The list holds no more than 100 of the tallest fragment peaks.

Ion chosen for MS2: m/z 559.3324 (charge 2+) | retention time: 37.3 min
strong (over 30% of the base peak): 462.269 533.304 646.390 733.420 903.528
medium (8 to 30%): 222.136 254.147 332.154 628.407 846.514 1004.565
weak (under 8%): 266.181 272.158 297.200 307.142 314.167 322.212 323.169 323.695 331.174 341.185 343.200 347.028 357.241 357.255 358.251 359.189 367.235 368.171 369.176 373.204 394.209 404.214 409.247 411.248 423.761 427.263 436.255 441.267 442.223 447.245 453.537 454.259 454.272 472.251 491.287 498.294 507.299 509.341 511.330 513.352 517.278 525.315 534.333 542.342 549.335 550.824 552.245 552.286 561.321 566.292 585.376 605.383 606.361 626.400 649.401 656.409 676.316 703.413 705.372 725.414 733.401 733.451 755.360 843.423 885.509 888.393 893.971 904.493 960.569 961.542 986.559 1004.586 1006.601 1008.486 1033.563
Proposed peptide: LTGLSLALSSR, probability 99%
Mods: none | Chemical formula: C48H88N14O16 | Share of listed intensity explained: 63% | Cleavages seen: 7 of 10 | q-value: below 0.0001 | From protein: Xanthine dehydrogenase large subunit (CCNA_02701, A0A0H3CAI4) | Position in protein: 300-310 | Observed mass: 1116.650 Da | Order not shown by the fragments: L8-R11
Assignments: 462.269 y(4) | 533.304 y(5) | 646.390 y(6) | 323.695 y(6)++ | 733.420 y(7) | 846.514 y(8) | 423.761 y(8)++ | 903.528 y(9) | 1004.565 y(10) | 272.158 b(3) | 656.409 b(7) | 331.174 y(3)-H2O | 332.154 y(3)-NH3 | 885.509 y(9)-H2O | 986.559 y(10)-H2O | 254.147 b(3)-H2O | 367.235 b(4)-H2O | 454.272 b(5)-H2O | 628.407 a(7) | 550.824 precursor-NH3++

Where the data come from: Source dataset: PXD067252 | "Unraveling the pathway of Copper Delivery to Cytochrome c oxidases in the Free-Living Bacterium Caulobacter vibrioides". This one is from Caulobacter vibrioides NA1000. Recorded for this sample: strain: NA1000; material: whole cells. Protease used: trypsin. Mass spectrometer: timsTOF Pro.